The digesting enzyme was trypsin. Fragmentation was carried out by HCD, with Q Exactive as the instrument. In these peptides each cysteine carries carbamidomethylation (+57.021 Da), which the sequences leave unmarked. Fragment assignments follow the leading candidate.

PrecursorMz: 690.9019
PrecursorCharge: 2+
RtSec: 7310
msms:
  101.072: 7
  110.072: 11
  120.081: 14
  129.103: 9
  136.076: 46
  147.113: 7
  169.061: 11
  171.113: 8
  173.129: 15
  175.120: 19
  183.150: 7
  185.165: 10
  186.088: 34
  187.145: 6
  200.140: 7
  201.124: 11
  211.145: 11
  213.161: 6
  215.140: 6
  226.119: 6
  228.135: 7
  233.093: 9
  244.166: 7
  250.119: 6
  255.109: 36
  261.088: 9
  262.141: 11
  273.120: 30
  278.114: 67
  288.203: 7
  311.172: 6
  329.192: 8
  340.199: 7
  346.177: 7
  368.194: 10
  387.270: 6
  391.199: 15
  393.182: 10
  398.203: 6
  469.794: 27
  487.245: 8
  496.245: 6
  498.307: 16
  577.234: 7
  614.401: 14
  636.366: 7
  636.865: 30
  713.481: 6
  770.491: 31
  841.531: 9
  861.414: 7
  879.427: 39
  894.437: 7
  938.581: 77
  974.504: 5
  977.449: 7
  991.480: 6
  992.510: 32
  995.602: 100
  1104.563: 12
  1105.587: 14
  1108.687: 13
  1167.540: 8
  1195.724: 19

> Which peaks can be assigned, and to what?
* 101.072 = immonium Q
* 169.061 = b2-17
* 171.113 = int(LG)
* 173.129 = int(SL-28)
* 175.120 = y1
* 185.165 = int(VL-28)
* 186.088 = b2
* 200.140 = int(VQ-28)
* 201.124 = int(SL)
* 213.161 = int(VL)
* 226.119 = int(GPA)
* 228.135 = int(VQ)
* 255.109 = b3-18
* 273.120 = b3
* 288.203 = y2
* 368.194 = b4-18
* 387.270 = y3
* 469.794 = y9^2
* 498.307 = y10^2
* 614.401 = y5
* 770.491 = y7
* 841.531 = y8
* 938.581 = y9
* 995.602 = y10
* 1108.687 = y11
* 1195.724 = y12

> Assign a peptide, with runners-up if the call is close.
#1 GQSLGPAGVQVVLR: near certain
Apparently also in the isolation window: YNILGTNTIMDK, charge 2, m/z 691.85; its peaks: y1 147.113, y2 262.141, b2 278.114, b3 391.199, y3 393.182, y8 879.427, y9 992.510